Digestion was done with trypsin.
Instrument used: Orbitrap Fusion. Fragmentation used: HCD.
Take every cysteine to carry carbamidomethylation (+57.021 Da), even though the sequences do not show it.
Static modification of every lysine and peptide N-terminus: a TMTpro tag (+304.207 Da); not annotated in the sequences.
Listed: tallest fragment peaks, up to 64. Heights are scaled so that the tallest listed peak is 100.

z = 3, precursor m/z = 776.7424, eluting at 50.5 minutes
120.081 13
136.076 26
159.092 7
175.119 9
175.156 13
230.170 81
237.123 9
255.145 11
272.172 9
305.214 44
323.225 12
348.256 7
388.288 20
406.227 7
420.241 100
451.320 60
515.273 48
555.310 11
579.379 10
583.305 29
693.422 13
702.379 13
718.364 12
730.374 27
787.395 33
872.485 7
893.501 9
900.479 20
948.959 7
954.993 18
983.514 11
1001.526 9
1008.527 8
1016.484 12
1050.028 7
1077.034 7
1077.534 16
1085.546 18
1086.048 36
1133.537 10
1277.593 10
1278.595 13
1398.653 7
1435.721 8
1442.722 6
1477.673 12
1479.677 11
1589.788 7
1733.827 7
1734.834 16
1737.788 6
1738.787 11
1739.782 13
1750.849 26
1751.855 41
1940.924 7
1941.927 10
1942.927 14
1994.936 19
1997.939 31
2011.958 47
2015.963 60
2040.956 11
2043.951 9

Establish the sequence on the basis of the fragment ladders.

The precursor m/z of 776.7424 at charge 3+ translates to a neutral mass of 2327.205 Da.

y-ion series, C-terminus onward, starting at 19.018 (water plus a proton):
y1 451.320: +432.302 = K(+304.21)
y2 579.379: +128.059 = Q
y3 693.422: +114.043 = N
y5 893.501: +200.079 = a gap, perhaps A + E
y6 1008.527: +115.026 = D
Beyond the last y ion, up to the whole peptide (MH+): 1319.69 = an unread stretch

b-ion ladder, read starting at the N-terminus, from a single proton (1.007):
b1 420.241: +419.234 = D with the terminal +304.21
b2 583.305: +163.064 = Y
b3 730.374: +147.069 = F
b4 787.395: +57.021 = G
b5 900.479: +113.084 = L/I
b6 1001.526: +101.047 = T
b? 1435.721: +434.195 = an unread stretch

Across the two ladders, b 1001.526 to the complement of y 1008.527: 319.17 = a gap, perhaps R + Y

Result: DYFGLT[319.17 Da]D[200.079 Da]NQK, incomplete where a mass is shown. L stands for leucine or isoleucine, which have the same mass.

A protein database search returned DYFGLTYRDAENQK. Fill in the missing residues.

YR weighs 319.164, for the gap of 319.17.
AE weighs 200.080, for the gap of 200.079.
Calculated mass 2327.204 Da; observed 2327.205 Da.

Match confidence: confident
Fragment ions:
y1: 451.320
y2: 579.379
y3: 693.422
y5: 893.501
y6: 1008.527
y13(2+): 954.993
b1: 420.241
b2: 583.305
b3: 730.374
b4: 787.395
b5: 900.479
b6: 1001.526
b9: 1435.721
b9(2+): 718.364
b6-H2O: 983.514
a2: 555.310
a3: 702.379
a5: 872.485
imm(F): 120.081
imm(Y): 136.076
tag ion: 305.214